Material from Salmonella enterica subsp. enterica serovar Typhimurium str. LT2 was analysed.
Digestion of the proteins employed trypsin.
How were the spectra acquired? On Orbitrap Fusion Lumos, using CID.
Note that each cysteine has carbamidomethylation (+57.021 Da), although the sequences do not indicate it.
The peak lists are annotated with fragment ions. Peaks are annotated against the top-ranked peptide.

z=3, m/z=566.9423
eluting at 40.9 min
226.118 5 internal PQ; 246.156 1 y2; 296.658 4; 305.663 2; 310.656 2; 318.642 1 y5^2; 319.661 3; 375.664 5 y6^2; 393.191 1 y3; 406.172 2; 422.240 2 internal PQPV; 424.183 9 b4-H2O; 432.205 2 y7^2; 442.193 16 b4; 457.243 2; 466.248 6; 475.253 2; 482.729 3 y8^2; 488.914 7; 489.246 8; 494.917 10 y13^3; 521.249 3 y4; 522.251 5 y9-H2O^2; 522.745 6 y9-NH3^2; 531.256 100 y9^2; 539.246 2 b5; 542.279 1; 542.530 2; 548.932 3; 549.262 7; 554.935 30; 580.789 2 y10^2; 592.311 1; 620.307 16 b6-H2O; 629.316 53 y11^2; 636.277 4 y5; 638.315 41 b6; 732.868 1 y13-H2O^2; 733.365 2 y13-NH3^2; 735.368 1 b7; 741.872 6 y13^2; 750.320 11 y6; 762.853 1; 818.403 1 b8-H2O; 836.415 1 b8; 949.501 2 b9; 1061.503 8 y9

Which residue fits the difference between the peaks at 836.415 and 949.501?
They sit 113.086 apart, and that matches leucine or isoleucine (L/I) (residue mass 113.084).

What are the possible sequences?
- ESPQPVPTLNDQM[Oxidation]AR: 0.99